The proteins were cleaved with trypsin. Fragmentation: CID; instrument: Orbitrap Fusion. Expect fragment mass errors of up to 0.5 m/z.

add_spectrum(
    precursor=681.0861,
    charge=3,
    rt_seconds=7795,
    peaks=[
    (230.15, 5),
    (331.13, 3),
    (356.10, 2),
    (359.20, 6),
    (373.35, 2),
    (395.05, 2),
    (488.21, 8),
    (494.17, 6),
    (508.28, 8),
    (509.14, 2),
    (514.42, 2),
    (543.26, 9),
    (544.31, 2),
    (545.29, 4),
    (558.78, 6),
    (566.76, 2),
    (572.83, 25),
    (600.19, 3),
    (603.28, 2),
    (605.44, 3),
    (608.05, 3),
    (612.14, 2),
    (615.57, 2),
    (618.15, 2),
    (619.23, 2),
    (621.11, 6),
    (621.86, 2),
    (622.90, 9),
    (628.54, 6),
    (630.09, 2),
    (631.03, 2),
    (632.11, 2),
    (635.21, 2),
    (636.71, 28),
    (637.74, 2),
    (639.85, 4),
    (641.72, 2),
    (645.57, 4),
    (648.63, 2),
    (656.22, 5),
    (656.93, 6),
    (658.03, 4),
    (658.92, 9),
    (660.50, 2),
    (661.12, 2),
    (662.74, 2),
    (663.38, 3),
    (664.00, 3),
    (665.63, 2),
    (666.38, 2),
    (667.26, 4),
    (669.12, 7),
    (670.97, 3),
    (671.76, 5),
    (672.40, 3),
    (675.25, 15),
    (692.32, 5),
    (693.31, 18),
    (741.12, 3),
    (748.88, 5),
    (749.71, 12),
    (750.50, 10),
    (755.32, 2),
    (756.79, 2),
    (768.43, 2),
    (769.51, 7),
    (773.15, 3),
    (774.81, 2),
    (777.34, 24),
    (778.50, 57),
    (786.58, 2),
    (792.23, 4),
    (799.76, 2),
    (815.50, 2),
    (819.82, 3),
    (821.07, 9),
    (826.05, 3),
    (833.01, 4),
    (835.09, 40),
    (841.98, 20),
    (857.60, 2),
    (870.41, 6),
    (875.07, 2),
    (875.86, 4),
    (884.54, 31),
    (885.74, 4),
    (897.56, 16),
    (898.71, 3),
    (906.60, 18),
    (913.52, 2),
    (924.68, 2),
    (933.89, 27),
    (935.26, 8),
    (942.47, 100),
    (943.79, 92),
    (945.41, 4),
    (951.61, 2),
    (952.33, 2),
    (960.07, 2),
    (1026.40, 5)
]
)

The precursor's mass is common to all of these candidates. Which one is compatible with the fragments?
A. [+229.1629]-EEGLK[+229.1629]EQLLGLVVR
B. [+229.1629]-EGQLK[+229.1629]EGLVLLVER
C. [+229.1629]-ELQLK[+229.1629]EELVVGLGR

A
b and y ions matched: 23 for A, 12 for B and 4 for C.

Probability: 99%
Labelled peaks:
359.20 b1
373.35 y3
488.21 b2
508.28 b5^2
543.26 y5
544.31 y5 M+1
545.29 b3
572.83 b6^2
636.71 b7^2
675.25 p-H2O^3
693.31 b8^2
777.34 y12^2
778.50 b10^2
835.09 b11^2
841.98 y13^2
884.54 b12^2
897.56 y8
898.71 y8 M+1
933.89 b13^2